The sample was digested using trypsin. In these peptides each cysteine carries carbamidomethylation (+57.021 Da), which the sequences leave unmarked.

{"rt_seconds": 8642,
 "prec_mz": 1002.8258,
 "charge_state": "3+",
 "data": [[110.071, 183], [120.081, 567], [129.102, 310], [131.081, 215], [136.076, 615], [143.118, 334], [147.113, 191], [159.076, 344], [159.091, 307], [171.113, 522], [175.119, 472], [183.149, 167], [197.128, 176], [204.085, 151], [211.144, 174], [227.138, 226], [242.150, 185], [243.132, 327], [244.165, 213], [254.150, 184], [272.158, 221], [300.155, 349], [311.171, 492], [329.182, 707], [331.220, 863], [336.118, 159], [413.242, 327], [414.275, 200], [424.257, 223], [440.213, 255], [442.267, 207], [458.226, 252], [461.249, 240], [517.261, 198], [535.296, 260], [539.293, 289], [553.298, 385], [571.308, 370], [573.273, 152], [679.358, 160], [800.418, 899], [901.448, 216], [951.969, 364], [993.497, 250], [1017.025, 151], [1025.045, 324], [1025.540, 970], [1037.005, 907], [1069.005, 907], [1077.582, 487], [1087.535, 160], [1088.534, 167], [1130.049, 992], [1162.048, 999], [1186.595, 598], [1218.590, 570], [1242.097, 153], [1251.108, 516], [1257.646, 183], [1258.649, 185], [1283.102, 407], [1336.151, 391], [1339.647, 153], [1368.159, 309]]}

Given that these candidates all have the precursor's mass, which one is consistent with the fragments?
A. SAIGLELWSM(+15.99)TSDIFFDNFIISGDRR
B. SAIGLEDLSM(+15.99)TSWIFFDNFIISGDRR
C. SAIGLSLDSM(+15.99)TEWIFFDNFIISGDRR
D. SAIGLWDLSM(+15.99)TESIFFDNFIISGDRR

A fits best.

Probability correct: 98%
Assignments:
175.119,y_1
331.220,y_2
1077.582,y_9
539.293,y_9++
800.418,y_13++
901.448,y_15++
951.969,y_16++
1069.005,y_18++
1162.048,y_19++
1218.590,y_20++
1283.102,y_21++
1339.647,y_22++
1368.159,y_23++
159.076,b_2
272.158,b_3
329.182,b_4
442.267,b_5
571.308,b_6
243.132,y_4-H2O++
573.273,y_5-NH3
1037.005,y_18-CH4SO++
1130.049,y_19-CH4SO++
1251.108,y_21-CH4SO++
254.150,b_3-H2O
311.171,b_4-H2O
424.257,b_5-H2O
553.298,b_6-H2O
131.081,a_2
244.165,a_3
143.118,int. IG-CO
171.113,int. IG
242.150,int. AIG
300.155,int. GLE
413.242,int. IGLE
120.081,Imm-F
159.091,Imm-W